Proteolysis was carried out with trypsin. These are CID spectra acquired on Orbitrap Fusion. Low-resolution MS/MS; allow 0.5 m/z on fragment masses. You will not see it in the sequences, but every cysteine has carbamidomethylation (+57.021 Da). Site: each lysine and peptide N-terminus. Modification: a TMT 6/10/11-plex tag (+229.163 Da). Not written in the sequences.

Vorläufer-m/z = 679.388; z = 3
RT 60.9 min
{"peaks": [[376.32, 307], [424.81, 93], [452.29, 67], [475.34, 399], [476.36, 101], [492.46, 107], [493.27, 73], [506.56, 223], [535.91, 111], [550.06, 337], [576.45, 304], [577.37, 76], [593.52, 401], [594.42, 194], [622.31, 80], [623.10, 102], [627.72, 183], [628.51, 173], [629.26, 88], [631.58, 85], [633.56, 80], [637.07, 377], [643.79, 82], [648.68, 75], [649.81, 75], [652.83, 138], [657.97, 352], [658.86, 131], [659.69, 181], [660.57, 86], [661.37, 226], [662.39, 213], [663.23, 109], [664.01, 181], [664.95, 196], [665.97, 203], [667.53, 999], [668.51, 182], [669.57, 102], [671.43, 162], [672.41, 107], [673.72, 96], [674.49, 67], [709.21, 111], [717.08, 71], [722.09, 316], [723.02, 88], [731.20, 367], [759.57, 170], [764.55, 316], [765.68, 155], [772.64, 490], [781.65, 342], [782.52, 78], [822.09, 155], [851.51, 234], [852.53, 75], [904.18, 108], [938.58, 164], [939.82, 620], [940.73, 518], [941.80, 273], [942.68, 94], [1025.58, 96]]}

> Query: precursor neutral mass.
First m/z − 1.00728, then × 3: 2035.142 Da.

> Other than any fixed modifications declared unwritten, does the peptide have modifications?
None.

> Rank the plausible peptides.
#1 KSSSYSSSSTTVK, 0.99

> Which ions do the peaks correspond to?
y1 = 376.32; b4^2 = 424.81; y2 = 475.34; y2 iso1 = 476.36; b5^2 = 506.56; b6^2 = 550.06; y3 = 576.45; y3 iso1 = 577.37; b7^2 = 593.52; b8^2 = 637.07; b9-18^2 = 671.43; b10-18^2 = 722.09; b10^2 = 731.20; y5 = 764.55; y5 iso1 = 765.68; b11^2 = 781.65; b12-18^2 = 822.09; y6 = 851.51; y6 iso1 = 852.53; y7 = 938.58; y8 = 1025.58

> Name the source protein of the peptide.
Proteinase-activated receptor 2 (F2RL1, P55085), residues 382 to 394.